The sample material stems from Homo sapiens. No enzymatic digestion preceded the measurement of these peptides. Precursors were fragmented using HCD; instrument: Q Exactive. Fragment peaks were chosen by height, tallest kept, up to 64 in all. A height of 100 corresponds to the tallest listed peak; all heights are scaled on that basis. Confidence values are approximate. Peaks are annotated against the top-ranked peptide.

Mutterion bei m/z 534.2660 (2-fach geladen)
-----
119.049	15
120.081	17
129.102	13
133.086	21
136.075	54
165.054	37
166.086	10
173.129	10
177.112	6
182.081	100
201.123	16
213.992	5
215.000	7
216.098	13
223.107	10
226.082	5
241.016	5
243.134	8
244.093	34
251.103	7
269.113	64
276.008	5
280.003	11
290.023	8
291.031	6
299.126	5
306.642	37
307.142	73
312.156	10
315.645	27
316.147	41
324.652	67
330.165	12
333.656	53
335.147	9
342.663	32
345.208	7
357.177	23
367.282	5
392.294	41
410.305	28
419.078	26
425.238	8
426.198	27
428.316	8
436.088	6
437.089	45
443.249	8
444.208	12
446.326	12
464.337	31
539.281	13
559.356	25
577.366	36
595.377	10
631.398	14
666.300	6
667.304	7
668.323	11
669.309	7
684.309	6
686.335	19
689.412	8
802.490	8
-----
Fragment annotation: y1+ at 182.081; y2+ at 269.113; b2+ at 244.093; b3+ at 357.177; b4+ at 444.208; b6+ at 686.335; y2-H2O+ at 251.103; b2-H2O+ at 226.082; b4-H2O+ at 426.198; b5-H2O+ at 539.281; b6-H2O+ at 668.323; b6-NH3+ at 669.309; a2+ at 216.098; int. ELS-H2O at 312.156; int. ELS at 330.165; int. ELSI at 443.249; imm(Y) at 136.075
Best match: NELSIELSY 0.99
Modifications: none; Formula: C47H74N10O18; Mass error: -0.8 ppm; Share of listed intensity explained: 32%; Bonds covered: 6 of 8; Protein: Carnosine N-methyltransferase (CARNMT1, Q8N4J0); Position in protein: 353-361; Organism: Homo sapiens; Measured neutral mass: 1066.517 Da